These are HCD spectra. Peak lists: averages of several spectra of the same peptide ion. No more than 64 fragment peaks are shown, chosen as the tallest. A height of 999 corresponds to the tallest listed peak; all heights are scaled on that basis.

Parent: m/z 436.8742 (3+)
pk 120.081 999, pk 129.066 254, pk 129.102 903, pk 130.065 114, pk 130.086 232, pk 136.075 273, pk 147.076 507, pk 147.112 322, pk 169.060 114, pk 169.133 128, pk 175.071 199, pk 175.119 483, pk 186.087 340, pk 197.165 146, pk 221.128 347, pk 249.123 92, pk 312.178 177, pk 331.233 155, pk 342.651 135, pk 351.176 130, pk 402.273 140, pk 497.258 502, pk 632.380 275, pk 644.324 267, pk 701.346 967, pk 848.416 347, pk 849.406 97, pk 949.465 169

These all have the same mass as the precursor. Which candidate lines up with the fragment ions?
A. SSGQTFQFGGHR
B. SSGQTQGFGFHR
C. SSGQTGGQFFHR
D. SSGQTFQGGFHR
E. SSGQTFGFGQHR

Result: E, SSGQTFGFGQHR. Count of matched b and y ions: 7 for A, 5 for B, 5 for C, 7 for D and 9 for E.

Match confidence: firm
Fragment annotation:
y1	175.119
y2	312.178
y4	497.258
y5	644.324
y6	701.346
y6 2+	351.176
y7	848.416
y8	949.465
b2	175.071
a2	147.076
GQ internal	186.087
TF-CO internal	221.128
TF internal	249.123
imm. F	120.081
y7 M+1	849.406